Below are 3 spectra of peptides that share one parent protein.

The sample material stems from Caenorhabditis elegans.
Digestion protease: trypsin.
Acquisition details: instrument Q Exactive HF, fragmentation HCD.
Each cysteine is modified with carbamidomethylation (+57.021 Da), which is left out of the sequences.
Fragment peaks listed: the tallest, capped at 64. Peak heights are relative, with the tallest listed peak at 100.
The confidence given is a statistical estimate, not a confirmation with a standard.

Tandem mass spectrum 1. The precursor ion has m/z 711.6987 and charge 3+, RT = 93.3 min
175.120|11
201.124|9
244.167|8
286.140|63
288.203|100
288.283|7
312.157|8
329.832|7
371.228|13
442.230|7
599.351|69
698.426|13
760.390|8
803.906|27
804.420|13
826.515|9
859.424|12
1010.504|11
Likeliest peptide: IGDIQSSADYEQKVPVDIR [0.99]
Annotation: 175.120 y1; 286.140 b3; 288.203 y2; 312.157 internal PVD; 599.351 y5; 698.426 y6; 760.390 y13++; 803.906 y14++; 826.515 y7; 859.424 y15-NH3++; 1010.504 y18++

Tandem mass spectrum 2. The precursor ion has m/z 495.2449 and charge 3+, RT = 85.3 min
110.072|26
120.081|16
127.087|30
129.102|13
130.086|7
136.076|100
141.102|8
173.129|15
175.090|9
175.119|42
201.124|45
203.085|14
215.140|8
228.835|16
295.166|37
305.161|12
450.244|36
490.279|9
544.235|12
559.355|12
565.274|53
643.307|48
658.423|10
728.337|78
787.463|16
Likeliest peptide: NEKGDVIYDQFR [0.99]
Annotation: 120.081 imm F; 136.076 imm Y; 175.119 y1; 305.161 y2-NH3; 450.244 y3; 544.235 b5; 565.274 y4; 643.307 b6; 728.337 y5

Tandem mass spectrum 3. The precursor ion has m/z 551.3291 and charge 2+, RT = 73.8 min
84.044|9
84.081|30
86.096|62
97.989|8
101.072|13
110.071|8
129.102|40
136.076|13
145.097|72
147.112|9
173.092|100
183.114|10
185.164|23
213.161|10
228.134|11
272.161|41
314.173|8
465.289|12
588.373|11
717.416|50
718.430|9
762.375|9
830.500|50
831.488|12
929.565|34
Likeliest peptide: TAVIEALKEK [0.99]
Annotation: 84.044 imm E-H2O; 84.081 imm K-NH3; 86.096 imm L/I; 129.102 y1-H2O; 145.097 a2; 147.112 y1; 173.092 b2; 185.164 internal VI-CO; 213.161 internal VI; 272.161 b3; 314.173 internal IEA; 465.289 y8++; 588.373 y5; 717.416 y6; 830.500 y7; 929.565 y8

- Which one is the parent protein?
  Valine--tRNA ligase (glp-4, Q9U1Q4).

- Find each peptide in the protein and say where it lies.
  NEKGDVIYDQFR (204-215), TAVIEALKEK (420-429), IGDIQSSADYEQKVPVDIR (1004-1022).

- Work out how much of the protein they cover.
  41 of 1050 residues (4%).